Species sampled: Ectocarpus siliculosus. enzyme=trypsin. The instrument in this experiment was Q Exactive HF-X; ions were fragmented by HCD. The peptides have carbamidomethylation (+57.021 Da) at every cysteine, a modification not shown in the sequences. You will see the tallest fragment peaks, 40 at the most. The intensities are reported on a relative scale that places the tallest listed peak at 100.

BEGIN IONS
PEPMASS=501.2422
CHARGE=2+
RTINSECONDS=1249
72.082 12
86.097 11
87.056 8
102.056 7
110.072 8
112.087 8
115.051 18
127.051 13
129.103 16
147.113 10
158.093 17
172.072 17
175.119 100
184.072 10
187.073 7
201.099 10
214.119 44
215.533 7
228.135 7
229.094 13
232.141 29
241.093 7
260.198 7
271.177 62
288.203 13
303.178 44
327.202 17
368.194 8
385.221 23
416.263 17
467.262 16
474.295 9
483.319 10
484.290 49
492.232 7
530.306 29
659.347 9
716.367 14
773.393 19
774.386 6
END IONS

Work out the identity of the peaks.
imm L/I 86.097, a2 87.056, imm E 102.056, imm R-NH3 112.087, b2 115.051, y1-NH3 158.093, b3 172.072, y1 175.119, internal GE 187.073, a4 201.099, internal NL 228.135, b4 229.094, y2 232.141, y3 303.178, y4 416.263, prec-H2O(2+) 492.232, y5 530.306, y6 659.347, y7 716.367, y8 773.393

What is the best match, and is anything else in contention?
#1 GGGGGGENLAGR - high, 99%

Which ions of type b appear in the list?
b2, b3 and b4.

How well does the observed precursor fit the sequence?
Referenced to the computed m/z of 501.2416, the error is +1.2 ppm.

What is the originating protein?
RRM domain-containing protein (Esi_0174_0047, D8LGN3), residues 415 to 426.

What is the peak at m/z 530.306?
m/z 530.306 is y5: the last 5 residues (NLAGR), charge 1+.